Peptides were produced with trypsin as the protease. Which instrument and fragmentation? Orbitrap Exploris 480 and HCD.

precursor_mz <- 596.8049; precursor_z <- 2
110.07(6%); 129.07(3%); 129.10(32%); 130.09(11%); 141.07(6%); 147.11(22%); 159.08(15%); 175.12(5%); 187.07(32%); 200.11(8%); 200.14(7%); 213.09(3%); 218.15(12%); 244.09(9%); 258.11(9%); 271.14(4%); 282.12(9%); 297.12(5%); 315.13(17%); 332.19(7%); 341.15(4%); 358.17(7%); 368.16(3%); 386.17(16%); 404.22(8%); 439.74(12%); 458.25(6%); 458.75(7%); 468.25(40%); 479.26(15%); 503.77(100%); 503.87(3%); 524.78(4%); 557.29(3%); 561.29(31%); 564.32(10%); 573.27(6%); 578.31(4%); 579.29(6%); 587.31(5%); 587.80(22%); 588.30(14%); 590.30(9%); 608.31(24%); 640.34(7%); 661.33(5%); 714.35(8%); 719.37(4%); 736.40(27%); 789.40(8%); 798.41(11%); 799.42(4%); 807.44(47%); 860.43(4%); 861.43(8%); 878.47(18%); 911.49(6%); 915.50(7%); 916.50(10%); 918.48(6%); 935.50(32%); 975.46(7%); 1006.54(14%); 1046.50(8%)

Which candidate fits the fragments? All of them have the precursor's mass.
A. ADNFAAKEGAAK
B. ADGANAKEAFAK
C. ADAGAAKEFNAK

C fits best.

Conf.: high, 99%
Assignments: [(129.07, "internal AG"), (129.10, "y1-H2O"), (130.09, "y1-NH3"), (147.11, "y1"), (159.08, "a2"), (187.07, "b2"), (200.11, "internal AGA"), (200.14, "y2-H2O"), (218.15, "y2"), (244.09, "internal DAG"), (258.11, "b3"), (271.14, "internal AGAA"), (297.12, "b4-H2O"), (315.13, "b4"), (332.19, "y3"), (358.17, "a5"), (368.16, "b5-H2O"), (386.17, "b5"), (404.22, "y7^2"), (439.74, "y8^2"), (468.25, "y9^2"), (479.26, "y4"), (503.77, "y10^2"), (561.29, "y11^2"), (587.80, "prec-H2O^2"), (588.30, "prec-NH3^2"), (590.30, "y5-H2O"), (608.31, "y5"), (714.35, "b8"), (719.37, "y6-NH3"), (736.40, "y6"), (807.44, "y7"), (878.47, "y8"), (935.50, "y9"), (975.46, "b10"), (1006.54, "y10"), (1046.50, "b11")]